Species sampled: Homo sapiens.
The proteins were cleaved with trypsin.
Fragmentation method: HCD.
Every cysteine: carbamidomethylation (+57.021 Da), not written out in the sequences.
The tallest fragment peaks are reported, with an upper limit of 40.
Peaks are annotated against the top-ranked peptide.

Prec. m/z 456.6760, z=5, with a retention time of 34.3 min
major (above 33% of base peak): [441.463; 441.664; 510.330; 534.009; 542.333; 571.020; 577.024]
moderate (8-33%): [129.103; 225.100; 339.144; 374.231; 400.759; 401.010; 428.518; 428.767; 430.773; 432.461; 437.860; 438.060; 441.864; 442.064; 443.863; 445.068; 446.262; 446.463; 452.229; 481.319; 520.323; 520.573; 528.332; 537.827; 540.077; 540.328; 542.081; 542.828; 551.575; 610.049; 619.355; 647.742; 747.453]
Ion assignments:
129.103,y1-18
339.144,b3
374.231,y6(2+)
430.773,y7(2+)
452.229,b4
481.319,y12(3+)
510.330,y13(3+)
534.009,y14(3+)
577.024,y15(3+)
610.049,y16(3+)
619.355,y5
647.742,y17(3+)
747.453,y6
Top candidate: NSHIVEASIRAKLIKSRQTK
How sure: 0.90
Chemical formula: C98H175N33O29 | Mass error: +8.9 ppm | Cleavages seen: 9 of 19 | Taxon: Homo sapiens | Measured neutral mass: 2278.344 Da